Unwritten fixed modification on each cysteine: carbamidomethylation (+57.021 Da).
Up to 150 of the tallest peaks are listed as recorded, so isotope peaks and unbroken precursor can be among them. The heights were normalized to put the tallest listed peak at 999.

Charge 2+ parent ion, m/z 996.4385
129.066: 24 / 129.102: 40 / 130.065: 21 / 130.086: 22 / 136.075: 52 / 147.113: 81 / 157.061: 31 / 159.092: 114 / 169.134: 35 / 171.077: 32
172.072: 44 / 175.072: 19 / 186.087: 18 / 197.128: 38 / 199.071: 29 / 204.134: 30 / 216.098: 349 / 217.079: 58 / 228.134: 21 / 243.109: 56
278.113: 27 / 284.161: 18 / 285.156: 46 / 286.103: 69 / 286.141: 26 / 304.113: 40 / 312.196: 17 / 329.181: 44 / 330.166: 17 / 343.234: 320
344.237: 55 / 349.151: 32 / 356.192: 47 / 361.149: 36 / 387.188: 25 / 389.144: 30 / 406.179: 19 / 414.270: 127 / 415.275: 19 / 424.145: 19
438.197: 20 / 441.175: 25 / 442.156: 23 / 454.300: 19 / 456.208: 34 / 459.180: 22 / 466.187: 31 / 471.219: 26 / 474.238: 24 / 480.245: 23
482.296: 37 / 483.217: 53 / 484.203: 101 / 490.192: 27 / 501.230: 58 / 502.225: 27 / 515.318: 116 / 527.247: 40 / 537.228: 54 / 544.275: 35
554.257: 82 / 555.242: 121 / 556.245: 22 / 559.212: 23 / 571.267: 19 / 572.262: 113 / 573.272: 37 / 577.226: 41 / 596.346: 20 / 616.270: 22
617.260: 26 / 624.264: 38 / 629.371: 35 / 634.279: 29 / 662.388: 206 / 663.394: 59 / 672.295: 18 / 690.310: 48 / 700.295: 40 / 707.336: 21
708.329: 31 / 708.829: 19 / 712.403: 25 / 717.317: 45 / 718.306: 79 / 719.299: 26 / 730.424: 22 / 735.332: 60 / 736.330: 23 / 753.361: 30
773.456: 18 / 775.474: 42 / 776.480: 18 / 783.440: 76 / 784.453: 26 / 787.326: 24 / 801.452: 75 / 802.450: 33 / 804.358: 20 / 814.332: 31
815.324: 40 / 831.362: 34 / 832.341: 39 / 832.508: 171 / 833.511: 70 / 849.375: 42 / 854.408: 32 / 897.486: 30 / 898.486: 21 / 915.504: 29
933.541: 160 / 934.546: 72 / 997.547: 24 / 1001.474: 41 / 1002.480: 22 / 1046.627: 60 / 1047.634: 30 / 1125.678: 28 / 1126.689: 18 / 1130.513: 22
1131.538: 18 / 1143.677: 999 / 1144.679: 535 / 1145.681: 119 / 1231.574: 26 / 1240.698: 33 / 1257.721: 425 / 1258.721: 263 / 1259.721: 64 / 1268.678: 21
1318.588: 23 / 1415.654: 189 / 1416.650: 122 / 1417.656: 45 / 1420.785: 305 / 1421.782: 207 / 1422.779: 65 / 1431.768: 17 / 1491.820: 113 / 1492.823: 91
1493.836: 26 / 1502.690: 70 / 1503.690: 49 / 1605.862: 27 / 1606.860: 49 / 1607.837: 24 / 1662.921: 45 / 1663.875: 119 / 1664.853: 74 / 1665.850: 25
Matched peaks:
mz,ion
147.11,y1+ +K
204.13,y2+ +G
480.25,y4+ +FE
753.36,y6+ +CL
854.41,y7+ +T
1001.47,y8+ +F
1130.51,y9+ +E
1231.57,y10+ +T
1318.59,y11+ +S
1415.65,y12+ +P
708.33,y12++
1502.69,y13+ +S
175.07,b2+ +SS
304.11,b3+ +E
490.19,b4+ +W
577.23,b5+ +S
129.10,y1-H2O+
130.09,y1-NH3+
157.06,b2-H2O+
286.10,b3-H2O+
559.21,b5-H2O+
159.09,imm W
708.83,y12++ 13C
1002.48,y8+ 13C
1416.65,y12+ 13C
1417.66,y12+ 13C2
1503.69,y13+ 13C
Peptide call: SSEWSPSTEFTCLFEGK
Confidence: probable
Modifications: only the fixed ones | Molecular formula: C88H126N20O31S | Precursor error: +0.3 ppm | Intensity explained: 13% | Bond coverage: 13 of 16 | Organism: Dicentrarchus labrax | Neutral mass: 1990.862 Da | Order not fixed by the main ion series: C12-L13, F14-E15
Probably co-isolated: TNIGNAYNPLTGIFTAPVK (2+), giving b2+ 216.10, b3+ 329.18, y3+ 343.23, y4+ 414.27, y5+ 515.32, y6+ 662.39, y7+ 775.47, y9+ 933.54, y10+ 1046.63, y11+ 1143.68, y12+ 1257.72, y13+ 1420.79, y14+ 1491.82, y15+ 1605.86

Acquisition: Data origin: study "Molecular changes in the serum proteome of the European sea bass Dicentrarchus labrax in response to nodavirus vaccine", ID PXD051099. The sample was obtained from Dicentrarchus labrax. Conditions of this sample: material: blood serum. Digested with trypsin. MS used: Orbitrap Exploris 480.